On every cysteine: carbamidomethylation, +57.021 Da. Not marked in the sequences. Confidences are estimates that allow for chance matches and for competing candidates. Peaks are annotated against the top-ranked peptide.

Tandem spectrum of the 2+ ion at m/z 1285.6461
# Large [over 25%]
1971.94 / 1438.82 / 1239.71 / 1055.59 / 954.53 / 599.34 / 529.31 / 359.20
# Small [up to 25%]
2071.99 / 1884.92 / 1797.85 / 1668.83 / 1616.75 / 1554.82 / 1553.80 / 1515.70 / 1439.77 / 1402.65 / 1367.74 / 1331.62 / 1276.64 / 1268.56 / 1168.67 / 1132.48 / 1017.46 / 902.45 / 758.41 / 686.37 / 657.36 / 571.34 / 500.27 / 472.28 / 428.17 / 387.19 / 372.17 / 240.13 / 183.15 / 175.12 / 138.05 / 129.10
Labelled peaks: 954.53 = y9, 1055.59 = y10, 359.20 = y3, 1971.94 = y19, 1438.82 = y14, 599.34 = b5, 1239.71 = y12, 529.31 = y5, 1168.67 = y11, 1616.75 = b15, 758.41 = y7, 1132.48 = b10, 175.12 = y1, 500.27 = b4, 1515.70 = b14, 571.34 = a5, 1668.83 = y16, 1017.46 = b9, 1884.92 = y18, 1367.74 = y13, 657.36 = y6, 1402.65 = b13, 372.17 = internal-EEL, 1331.62 = b12, 1553.80 = y15, 686.37 = b6, 387.19 = b3, 1276.64 = parent-H2O^2+, 902.45 = b8, 240.13 = b2-H2O, 472.28 = y4
Putative peptide: KEELVSSEDDAQALTPVTQGLPSR, very strong, 99%
Molecular formula: C108H180N30O42
Calculated mass: 2569.2871 Da
Precursor mass error: -3.7 ppm
Intensity explained: 88%
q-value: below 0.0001
Source protein: E3 ubiquitin-protein ligase BRE1B (Rnf40, Q3U319)
Location: 579-602
Protein's organism: Mus musculus
Neutral mass: 2569.278 Da

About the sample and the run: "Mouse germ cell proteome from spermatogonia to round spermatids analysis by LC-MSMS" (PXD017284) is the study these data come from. The sample originates from Mus musculus. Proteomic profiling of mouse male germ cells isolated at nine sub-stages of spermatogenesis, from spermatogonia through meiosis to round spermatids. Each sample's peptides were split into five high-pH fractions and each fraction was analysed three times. Lysis in urea/thiourea/SDS buffer, DTT reduction, IAM alkylation, trypsin digestion; high-pH reversed-phase fractionation into five fractions; Ultimate 3000 nanoLC with Q Exactive HF data-dependent MS/MS. Digestion: trypsin. These are HCD spectra acquired on Q Exactive HF.